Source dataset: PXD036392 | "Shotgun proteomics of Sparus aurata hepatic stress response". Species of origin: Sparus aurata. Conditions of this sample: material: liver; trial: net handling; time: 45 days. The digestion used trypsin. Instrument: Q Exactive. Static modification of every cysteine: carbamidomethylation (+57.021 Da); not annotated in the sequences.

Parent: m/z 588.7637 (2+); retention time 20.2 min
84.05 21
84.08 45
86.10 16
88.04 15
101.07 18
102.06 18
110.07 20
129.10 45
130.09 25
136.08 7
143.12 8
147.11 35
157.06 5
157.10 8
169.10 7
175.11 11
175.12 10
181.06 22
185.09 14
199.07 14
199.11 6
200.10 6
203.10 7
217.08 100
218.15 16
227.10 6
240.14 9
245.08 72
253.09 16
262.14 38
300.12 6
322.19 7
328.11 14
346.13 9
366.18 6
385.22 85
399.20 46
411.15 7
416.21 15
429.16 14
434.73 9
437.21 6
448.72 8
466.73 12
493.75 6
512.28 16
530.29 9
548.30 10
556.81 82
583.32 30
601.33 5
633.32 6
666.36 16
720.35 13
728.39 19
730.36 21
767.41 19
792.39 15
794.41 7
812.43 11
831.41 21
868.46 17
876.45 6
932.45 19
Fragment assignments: 147.11 y1, 262.14 y2, 399.20 y3, 512.28 y4, 583.32 y5, 730.36 y6, 831.41 y7, 416.21 y7++, 932.45 y8, 466.73 y8++, 245.08 b2, 346.13 b3, 129.10 y1-H2O, 130.09 y1-NH3, 666.36 y6-CH4SO, 767.41 y7-CH4SO, 868.46 y8-CH4SO, 434.73 y8-CH4SO++, 328.11 b3-H2O, 429.16 b4-H2O, 88.04 a1, 217.08 a2, 175.11 internal-TT-CO, 185.09 internal-TT-H2O, 203.10 internal-TT, 253.09 internal-HD, 322.19 internal-ALH, 366.18 internal-LHD, 437.21 internal-ALHD, 84.05 E-H2O immonium, 84.08 K-NH3 immonium, 86.10 L/I immonium, 102.06 E immonium, 110.07 H immonium
Proposed sequence: DETTM(+15.99)ALHDK (high)
Formula: C47H77N13O20S
Calculated monoisotopic mass: 1175.5129 Da
Precursor mass error: -0.0 ppm
Share of listed intensity explained: 64%
Cleavages seen: 8 of 9
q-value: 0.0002
Protein: adenosine kinase (ADK, A0A671YU26)
Taxon: Sparus aurata
Order not fixed by the main ion series: D1-E2